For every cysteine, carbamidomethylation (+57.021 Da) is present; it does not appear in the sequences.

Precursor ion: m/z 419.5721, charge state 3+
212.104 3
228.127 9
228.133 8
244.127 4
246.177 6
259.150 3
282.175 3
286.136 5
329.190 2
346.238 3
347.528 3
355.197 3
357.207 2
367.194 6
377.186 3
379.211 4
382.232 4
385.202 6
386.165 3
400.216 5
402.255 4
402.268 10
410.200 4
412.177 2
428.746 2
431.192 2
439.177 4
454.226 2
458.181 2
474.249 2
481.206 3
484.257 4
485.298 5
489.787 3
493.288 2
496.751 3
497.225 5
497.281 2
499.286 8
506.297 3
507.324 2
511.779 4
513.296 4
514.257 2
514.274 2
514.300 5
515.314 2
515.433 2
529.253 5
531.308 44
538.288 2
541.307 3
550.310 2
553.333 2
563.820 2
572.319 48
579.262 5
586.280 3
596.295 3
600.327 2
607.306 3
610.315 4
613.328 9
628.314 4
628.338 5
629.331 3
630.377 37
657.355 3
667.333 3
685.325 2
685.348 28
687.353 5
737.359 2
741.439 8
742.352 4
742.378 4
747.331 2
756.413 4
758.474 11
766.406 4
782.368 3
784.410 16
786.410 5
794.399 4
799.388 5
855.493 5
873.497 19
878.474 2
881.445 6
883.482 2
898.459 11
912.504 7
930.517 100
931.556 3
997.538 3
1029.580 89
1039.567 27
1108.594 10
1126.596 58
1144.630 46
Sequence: INVGDKVEGVVK 99%
Formula: C55H97N15O18
Precursor error: -15.2 ppm
Backbone bonds with an ion: 9 of 11
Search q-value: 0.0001
Observed mass: 1255.694 Da
Order not shown by the fragments: G9-V10, V11-K12
Annotation: 246.177: y2, 402.268: y4, 531.308: y5, 630.377: y6, 758.474: y7, 873.497: y8, 930.517: y9, 1029.580: y10, 572.319: y11^2, 228.133: b2, 513.296: y5-18, 514.274: y5-17, 741.439: y7-17, 855.493: y8-18, 912.504: y9-18, 506.297: y10-18^2, 1126.596: y11-17, 367.194: b4-17, 610.315: b6-17, 355.197: b7-17^2, 244.127: internal DK, 286.136: internal VEG, 357.207: internal KVE, 385.202: internal VEGV, 386.165: internal NVGD, 400.216: internal VGDK

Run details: Digest: trypsin.